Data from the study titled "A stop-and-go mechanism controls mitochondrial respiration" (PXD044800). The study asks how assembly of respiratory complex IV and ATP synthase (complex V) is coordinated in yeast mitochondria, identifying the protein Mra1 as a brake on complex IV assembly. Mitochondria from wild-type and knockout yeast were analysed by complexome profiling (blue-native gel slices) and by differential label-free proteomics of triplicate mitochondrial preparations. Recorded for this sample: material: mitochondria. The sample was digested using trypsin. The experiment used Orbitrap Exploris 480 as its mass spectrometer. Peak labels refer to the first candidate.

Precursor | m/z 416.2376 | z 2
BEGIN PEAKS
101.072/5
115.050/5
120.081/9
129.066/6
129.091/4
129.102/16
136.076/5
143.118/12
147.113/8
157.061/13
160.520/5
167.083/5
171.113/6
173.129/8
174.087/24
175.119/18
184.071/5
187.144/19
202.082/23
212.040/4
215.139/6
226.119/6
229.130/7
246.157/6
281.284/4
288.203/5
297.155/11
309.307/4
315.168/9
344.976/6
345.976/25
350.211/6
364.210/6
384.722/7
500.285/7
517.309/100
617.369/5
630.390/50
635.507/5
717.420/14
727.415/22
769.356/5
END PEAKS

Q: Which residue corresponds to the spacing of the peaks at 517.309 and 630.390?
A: gap=113.081; residue=leucine or isoleucine (L/I); residue mass=113.084

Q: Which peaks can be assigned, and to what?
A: 175.119 = y1, 246.157 = y2, 517.309 = y5, 630.390 = y6, 717.420 = y7, 202.082 = b2, 315.168 = b3, 229.130 = y2-NH3, 500.285 = y5-NH3, 350.211 = y7-H2O++, 184.071 = b2-H2O, 297.155 = b3-H2O, 174.087 = a2, 143.118 = int GL-CO, 171.113 = int GL, 187.144 = int LT-CO, 215.139 = int LT

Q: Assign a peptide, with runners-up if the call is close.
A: NSLTGLAR (99%)

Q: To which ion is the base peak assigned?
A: m/z 517.309: y5, the last 5 residues (TGLAR), charge 1+.

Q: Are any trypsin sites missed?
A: No missed cleavages.

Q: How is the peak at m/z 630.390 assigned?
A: m/z 630.390 represents y6, namely the last 6 residues (LTGLAR), charge 1+.